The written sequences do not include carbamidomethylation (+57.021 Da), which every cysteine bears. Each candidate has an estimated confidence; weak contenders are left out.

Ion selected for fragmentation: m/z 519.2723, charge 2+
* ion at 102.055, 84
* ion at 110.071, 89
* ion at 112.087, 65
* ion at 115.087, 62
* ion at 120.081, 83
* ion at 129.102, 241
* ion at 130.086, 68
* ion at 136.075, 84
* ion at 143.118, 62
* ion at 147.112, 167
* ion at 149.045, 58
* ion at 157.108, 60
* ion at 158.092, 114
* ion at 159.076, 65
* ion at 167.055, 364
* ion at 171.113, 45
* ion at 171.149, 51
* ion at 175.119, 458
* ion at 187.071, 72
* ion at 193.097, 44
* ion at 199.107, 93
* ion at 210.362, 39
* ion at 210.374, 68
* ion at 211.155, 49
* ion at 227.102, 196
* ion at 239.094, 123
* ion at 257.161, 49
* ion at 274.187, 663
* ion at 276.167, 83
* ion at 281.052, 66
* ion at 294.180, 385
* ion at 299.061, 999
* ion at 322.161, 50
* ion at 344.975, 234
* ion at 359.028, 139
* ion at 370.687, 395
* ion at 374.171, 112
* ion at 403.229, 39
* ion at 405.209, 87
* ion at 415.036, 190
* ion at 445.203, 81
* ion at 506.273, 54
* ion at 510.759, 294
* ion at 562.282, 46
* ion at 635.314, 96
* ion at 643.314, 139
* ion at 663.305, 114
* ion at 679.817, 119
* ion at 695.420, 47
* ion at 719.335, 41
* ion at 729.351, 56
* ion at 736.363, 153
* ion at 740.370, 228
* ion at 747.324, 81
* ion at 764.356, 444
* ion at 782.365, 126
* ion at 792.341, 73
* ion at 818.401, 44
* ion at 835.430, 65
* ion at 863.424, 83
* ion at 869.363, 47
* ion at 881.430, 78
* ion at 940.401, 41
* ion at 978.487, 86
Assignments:
175.12: y1+
274.19: y2+
403.23: y3+
782.37: y6+
881.43: y7+
506.27: b4+
635.31: b5+
764.36: b6+
863.42: b7+
157.11: y1-H2O+
158.09: y1-NH3+
257.16: y2-NH3+
747.32: b6-NH3+
374.17: b6-NH3++
736.36: a6+
835.43: a7+
510.76: precursor-NH3++
102.06: imm E
112.09: imm R-NH3
136.08: imm Y
Suggested sequence: RVSYEEVR, probability 0.99
Modified residues: none
Intensity explained: 35%
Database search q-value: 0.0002
From protein: Synaptic functional regulator FMR1-like (LOC116294083, A0A6P8HXS9)
Position in protein: 41-48
Observed mass: 1036.530 Da

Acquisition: Sample origin: Actinia fragacea. The sample: material: nematocysts; extract: SDT buffer protein extract, trypsin digest. Enzymatic digestion was performed using trypsin. The measurements were made on Q Exactive HF.